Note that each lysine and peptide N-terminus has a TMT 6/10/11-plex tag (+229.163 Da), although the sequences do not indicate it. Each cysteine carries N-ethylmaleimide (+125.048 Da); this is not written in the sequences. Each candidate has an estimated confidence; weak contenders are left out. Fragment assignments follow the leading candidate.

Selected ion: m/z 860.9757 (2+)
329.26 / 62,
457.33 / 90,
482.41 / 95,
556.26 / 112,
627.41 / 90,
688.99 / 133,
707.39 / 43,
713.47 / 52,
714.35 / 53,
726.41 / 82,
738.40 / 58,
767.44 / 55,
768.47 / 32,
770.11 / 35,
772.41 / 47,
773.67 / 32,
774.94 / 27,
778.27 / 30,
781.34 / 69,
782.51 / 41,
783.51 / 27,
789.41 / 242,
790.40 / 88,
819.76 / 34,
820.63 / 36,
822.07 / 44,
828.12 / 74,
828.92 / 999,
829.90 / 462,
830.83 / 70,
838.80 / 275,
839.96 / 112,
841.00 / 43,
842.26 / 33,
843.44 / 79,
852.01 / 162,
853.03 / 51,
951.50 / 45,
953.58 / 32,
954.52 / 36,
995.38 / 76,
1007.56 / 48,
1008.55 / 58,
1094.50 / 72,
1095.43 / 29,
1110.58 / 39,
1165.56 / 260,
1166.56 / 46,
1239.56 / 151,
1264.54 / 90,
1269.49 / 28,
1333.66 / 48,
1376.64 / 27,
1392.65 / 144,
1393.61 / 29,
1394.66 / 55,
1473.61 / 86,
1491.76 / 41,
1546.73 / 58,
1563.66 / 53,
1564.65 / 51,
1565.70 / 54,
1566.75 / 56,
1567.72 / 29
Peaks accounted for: {"329.26": "b1", "457.33": "b2", "482.41": "y4", "556.26": "b3", "627.41": "b4", "688.99": "b10++", "726.41": "b5", "767.44": "y7", "768.47": "y7 13C", "852.01": "prec-H2O++", "954.52": "b6", "995.38": "y8", "1094.50": "y9", "1095.43": "y9 13C", "1110.58": "b8", "1165.56": "y10", "1166.56": "y10 13C", "1239.56": "b9", "1264.54": "y11", "1376.64": "b10", "1392.65": "y12", "1393.61": "y12 13C", "1546.73": "b12"}
Candidates:
* VQVAVCGVEHVAR 99%
Modified residues: only the fixed ones; Elemental formula: C72[13C]4H126N21[15N]O21S; Error: +4.4 ppm; Taxon: Mus musculus; Precursor neutral mass: 1719.937 Da; Residues the ladder does not order: G7-V8, V11-A12

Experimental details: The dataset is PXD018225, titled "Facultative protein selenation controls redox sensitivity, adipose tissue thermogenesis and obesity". Species sampled: Mus musculus. The sample was digested using trypsin. The mass spectrometer used was LTQ Orbitrap Velos, with CID as the fragmentation method. The fragment scans are low resolution (about ±0.5 m/z).